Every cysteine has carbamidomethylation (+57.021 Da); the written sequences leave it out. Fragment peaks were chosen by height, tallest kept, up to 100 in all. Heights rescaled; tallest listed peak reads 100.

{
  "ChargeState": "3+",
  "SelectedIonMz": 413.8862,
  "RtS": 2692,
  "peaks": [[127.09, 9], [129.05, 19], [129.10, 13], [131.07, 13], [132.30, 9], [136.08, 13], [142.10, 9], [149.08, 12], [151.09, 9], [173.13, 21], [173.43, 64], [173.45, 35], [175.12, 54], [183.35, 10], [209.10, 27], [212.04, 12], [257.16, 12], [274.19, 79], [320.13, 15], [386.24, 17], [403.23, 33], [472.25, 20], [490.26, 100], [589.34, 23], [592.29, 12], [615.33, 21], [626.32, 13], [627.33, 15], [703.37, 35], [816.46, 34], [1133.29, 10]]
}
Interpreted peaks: 175.12 y1 +R; 274.19 y2 +V; 403.23 y3 +E; 490.26 y4 +S; 589.34 y5 +V; 703.37 y6 +N; 816.46 y7 +L; 257.16 y2-NH3; 472.25 y4-H2O; 209.10 AH internal
Leading candidate: NTAHLNVSEVR
Posterior probability: 99%
Also possible: none
Modifications: none
Chemical formula: C51H86N18O18
Theoretical neutral mass: 1238.6367 Da
Matched intensity: 54%
Bonds covered: 7 of 10
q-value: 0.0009

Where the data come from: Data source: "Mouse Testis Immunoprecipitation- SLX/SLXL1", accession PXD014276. The material is from Mus musculus. Immunoprecipitation of SLX/SLXL1 from mouse testis lysate followed by mass spectrometry. Testes from wild type, Slx knockout, Slxl1 knockout and double knockout males were compared to identify interacting proteins. The sample: material: testis lysate; treatment: SLX/SLXL1 antibody immunoprecipitation. Proteolysis was carried out with trypsin. The spectra were recorded with HCD fragmentation.